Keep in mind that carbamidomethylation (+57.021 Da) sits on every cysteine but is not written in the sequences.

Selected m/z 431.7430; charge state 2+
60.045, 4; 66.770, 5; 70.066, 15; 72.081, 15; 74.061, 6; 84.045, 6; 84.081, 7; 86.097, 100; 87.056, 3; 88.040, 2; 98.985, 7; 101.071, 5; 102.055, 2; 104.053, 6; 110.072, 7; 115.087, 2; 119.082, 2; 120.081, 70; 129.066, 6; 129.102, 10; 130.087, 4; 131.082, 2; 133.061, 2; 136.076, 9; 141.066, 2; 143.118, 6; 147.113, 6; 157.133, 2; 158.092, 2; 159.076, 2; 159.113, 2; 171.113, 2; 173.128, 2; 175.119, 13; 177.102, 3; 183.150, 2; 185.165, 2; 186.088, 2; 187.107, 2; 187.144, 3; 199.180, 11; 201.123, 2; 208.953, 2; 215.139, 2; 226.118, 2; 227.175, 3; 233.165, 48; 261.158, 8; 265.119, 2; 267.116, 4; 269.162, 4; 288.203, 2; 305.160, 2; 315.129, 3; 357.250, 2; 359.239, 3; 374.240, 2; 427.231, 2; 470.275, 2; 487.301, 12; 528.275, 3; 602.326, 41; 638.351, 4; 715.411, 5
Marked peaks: 84.045 immonium Q-NH3 | 86.097 immonium L/I | 88.040 immonium D | 101.071 immonium Q | 120.081 immonium F | 158.092 y1-NH3 | 175.119 y1 | 233.165 a2 | 261.158 b2 | 288.203 y2 | 315.129 int DQA | 359.239 y3 | 470.275 y4-NH3 | 487.301 y4 | 602.326 y5 | 715.411 y6
Likeliest peptide: FIDQALR (confidence 0.99)
Mods: none
Theoretical neutral mass: 861.4709 Da
Precursor error: +0.7 ppm
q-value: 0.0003
From protein: Uncharacterized protein (GL50803_0011129, A8BUY9)
Taxon: Giardia intestinalis
Order not shown by the fragments: none

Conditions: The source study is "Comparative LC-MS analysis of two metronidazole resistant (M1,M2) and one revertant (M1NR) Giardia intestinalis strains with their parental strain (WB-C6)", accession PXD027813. The sample material stems from Giardia lamblia ATCC 50803. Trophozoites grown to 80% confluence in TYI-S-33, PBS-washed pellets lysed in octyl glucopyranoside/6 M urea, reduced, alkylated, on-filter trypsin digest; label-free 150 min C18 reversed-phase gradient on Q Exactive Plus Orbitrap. Conditions of this sample: material: trophozoite cells; medium: TYI-S-33; strain: WB-C6; genotype: parental, metronidazole sensitive. The enzyme used for digestion was trypsin. Instrument and fragmentation method: Q Exactive Plus, HCD.